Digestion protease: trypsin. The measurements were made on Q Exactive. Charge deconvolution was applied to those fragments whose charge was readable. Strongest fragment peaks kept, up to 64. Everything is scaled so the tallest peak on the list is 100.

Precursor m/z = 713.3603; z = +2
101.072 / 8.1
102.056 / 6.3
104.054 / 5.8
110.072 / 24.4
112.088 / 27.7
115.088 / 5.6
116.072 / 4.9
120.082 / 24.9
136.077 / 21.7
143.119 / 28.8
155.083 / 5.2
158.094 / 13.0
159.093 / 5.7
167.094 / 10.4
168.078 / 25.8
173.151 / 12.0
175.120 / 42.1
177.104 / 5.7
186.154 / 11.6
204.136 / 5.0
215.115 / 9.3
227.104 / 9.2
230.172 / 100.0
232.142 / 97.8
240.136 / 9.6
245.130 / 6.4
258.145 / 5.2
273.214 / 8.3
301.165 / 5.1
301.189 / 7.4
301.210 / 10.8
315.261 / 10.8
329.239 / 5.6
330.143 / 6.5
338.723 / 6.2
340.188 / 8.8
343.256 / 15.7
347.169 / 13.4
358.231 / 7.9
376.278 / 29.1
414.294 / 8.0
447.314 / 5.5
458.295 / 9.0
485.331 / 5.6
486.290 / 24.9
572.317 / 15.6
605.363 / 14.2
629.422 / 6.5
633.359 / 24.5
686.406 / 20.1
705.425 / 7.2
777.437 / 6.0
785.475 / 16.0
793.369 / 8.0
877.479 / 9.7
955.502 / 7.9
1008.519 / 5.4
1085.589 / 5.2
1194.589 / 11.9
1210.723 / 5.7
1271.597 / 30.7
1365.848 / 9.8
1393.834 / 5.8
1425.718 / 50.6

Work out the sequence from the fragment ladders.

From precursor m/z 713.3603 and charge 2+, the neutral mass comes to 1424.706 Da.

y ions: C-terminus first, starting mass water plus a proton (19.018):
y1 175.120: +156.102 = R
y2 232.142: +57.022 = G
y3 347.169: +115.027 = maybe D
y? 793.369: +446.200 = a gap of unknown composition
From the last y ion up to MH+: 632.34 = a gap of unknown composition

b series (read from the N-terminus; start 1.007, a proton):
b1 301.210: +300.203 = A with the terminal +229.16
b2 358.231: +57.021 = G
b3 486.290: +128.059 = Q
b4 633.359: +147.069 = F
b6 877.479: +244.120 = a gap consistent with F + P, or L/I + M
b7 1008.519: +131.040 = M
b? 1194.589: +186.070 = a gap consistent with W, or A + D, or E + G
Remaining mass between the last b ion and MH+ - H2O: 213.11 = a gap consistent with G + R, or N + V

The complement of y 347.169 lies 71.03 from b 1008.519: A

Result: (tmt)-AGQF[244.120 Da]MA[115.027 Da]GR, incomplete where a mass is shown.

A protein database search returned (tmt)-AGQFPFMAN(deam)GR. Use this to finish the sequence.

PF accounts for the 244.120 gap (calc. 244.121).
N(deam) accounts for the 115.027 gap (calc. 115.027).
The peptide's calculated mass is 1424.707 Da.

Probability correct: 0.99
Peak assignments: 101.072 is imm(Q), 104.054 is imm(M), 112.088 is imm(R-NH3), 120.082 is imm(F), 158.094 is y1-NH3, 175.120 is y1, 215.115 is y2-NH3, 230.172 is cleaved tag, 232.142 is y2, 273.214 is a1, 301.210 is b1, 330.143 is y3-NH3, 347.169 is y3, 358.231 is b2, 458.295 is a3, 486.290 is b3, 605.363 is a4, 633.359 is b4, 793.369 is y7, 877.479 is b6, 1008.519 is b7, 1194.589 is b9, 1425.718 is precursor